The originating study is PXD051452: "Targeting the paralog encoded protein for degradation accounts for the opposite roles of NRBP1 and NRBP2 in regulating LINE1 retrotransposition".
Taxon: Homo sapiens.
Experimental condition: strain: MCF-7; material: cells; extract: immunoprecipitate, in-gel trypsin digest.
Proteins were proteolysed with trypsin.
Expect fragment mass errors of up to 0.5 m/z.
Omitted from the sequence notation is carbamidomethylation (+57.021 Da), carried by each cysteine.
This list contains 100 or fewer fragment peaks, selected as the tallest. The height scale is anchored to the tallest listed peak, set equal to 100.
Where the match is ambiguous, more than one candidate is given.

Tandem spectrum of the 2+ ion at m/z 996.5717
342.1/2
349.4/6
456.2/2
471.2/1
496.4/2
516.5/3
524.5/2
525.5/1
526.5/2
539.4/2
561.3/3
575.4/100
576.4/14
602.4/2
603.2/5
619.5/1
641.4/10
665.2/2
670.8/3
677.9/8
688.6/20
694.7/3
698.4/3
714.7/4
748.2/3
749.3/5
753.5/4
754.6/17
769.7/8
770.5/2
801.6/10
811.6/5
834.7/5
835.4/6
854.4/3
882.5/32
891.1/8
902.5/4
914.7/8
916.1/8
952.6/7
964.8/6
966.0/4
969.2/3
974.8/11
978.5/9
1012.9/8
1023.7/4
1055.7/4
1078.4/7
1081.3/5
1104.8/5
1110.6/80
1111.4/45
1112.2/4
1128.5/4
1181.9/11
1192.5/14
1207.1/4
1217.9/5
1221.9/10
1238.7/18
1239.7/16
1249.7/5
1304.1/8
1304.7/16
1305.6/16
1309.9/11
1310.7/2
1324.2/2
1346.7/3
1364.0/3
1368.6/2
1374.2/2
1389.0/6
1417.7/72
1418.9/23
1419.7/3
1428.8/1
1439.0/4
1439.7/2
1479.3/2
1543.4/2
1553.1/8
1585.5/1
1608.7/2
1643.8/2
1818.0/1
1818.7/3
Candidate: VLLDIEAGAPVLLIPESSR
Conf.: 0.99
Other possibilities: none
Modifications: none
Mass error: -0.7 ppm
Share of listed intensity explained: 60%
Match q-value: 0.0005
Organism: Homo sapiens
Residues the ladder does not order: V1-I5, P10-V11, P15-E16, S17-R19
Peak labels:
349.4	y3
526.5	a5
575.4	y5
576.4	y5 isotope
688.6	y6
754.6	b7
801.6	y7
811.6	b8
882.5	b9
914.7	y8
1110.6	y10
1181.9	y11
1221.9	y12-NH3
1238.7	y12
1239.7	y12 isotope
1304.7	b13
1305.6	b13 isotope
1309.9	y13
1417.7	b14
1418.9	b14 isotope
1439.0	y14